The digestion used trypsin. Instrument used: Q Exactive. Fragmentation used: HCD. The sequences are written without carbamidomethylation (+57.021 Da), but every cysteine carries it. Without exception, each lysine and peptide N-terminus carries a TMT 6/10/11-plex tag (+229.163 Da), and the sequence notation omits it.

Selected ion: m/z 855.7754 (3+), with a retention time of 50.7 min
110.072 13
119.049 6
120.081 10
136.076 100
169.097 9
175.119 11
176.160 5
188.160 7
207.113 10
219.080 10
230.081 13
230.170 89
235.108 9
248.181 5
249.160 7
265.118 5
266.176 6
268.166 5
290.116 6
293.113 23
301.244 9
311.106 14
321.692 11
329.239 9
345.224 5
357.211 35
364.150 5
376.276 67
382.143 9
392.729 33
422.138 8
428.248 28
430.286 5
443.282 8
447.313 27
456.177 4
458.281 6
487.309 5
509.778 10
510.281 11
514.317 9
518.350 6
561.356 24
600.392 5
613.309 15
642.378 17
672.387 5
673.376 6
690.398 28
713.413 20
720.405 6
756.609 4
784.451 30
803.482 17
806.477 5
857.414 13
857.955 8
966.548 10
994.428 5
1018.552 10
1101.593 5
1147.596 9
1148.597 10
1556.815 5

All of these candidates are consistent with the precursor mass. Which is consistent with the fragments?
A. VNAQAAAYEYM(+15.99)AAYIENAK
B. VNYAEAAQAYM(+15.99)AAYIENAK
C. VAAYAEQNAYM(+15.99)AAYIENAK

Choice A (VNAQAAAYEYM(+15.99)AAYIENAK).

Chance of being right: 99%
Fragment matches: 136.08: imm. Y, 207.11: internal AY-CO, 219.08: internal M(+15.99)A, 230.17: whole tag, 235.11: internal AY, 265.12: internal YE-CO, 290.12: internal M(+15.99)AA, 293.11: internal YE, 301.24: a1, 311.11: internal YM(+15.99), 329.24: b1, 364.15: internal AYE, 376.28: y1, 382.14: internal YM(+15.99)A, 430.29: y2-NH3, 443.28: b2, 447.31: y2, 456.18: internal YEY, 514.32: b3, 561.36: y3, 642.38: b4, 672.39: y4-H2O, 673.38: y4-NH3, 690.40: y4, 713.41: b5, 784.45: b6, 803.48: y5, 966.55: y6, 1018.55: b8, 1147.60: b9, 1148.60: b9 iso1